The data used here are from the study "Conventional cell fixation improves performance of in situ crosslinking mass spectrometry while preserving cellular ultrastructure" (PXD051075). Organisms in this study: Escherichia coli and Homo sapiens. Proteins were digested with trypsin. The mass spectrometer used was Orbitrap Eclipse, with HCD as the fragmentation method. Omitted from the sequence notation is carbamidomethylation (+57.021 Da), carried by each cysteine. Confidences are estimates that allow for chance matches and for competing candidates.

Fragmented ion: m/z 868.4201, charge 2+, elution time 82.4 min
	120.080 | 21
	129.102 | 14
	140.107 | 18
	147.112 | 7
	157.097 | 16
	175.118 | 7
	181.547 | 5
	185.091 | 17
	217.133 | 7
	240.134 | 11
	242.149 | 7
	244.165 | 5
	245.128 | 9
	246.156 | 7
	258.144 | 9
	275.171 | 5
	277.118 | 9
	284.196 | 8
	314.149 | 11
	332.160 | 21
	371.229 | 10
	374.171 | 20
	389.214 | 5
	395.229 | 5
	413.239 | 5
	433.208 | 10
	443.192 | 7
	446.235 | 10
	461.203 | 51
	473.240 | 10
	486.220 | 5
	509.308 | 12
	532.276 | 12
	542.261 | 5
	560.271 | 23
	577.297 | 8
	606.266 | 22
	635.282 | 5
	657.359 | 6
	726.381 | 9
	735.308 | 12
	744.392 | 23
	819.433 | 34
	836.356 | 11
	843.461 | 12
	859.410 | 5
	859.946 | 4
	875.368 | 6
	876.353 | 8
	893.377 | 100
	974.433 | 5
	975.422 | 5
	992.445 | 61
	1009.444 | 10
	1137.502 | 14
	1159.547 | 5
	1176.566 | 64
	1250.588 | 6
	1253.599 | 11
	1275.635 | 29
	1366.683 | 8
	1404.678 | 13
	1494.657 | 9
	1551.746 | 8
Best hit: SPFEVK[+56.0262]VGTECGNQK
Est. probability: 90%
PTMs: propionylation on K6
Formula: C74H118N20O26S
Mass error: +0.6 ppm
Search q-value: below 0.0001
Protein match: Filamin-A (FLNA, P21333)
Residues: 564-578
Protein's organism: Homo sapiens
Measured neutral mass: 1734.826 Da
Matched peaks:
120.080	immonium F
129.102	y1-H2O
147.112	y1
157.097	a2
185.091	b2
217.133	int. PF-CO
245.128	int. PF
258.144	y2-NH3
275.171	y2
277.118	int. FE
284.196	int. VK[+56.0262]
314.149	b3-H2O
332.160	b3
374.171	int. PFE
389.214	y3
395.229	int. EVK[+56.0262]-H2O
413.239	int. EVK[+56.0262]
433.208	a4
443.192	b4-H2O
446.235	y4
461.203	b4
473.240	int. PFEV
532.276	a5
542.261	b5-H2O
560.271	b5
606.266	y5
657.359	int. PFEVK[+56.0262]
726.381	b6-H2O
735.308	y6
744.392	b6
836.356	y7
843.461	b7
859.410	precursor-H2O^2
875.368	y8-H2O
876.353	y8-NH3
893.377	y8
974.433	y9-H2O
975.422	y9-NH3
992.445	y9
1159.547	y10-NH3
1176.566	y10
1275.635	y11
1404.678	y12
1551.746	y13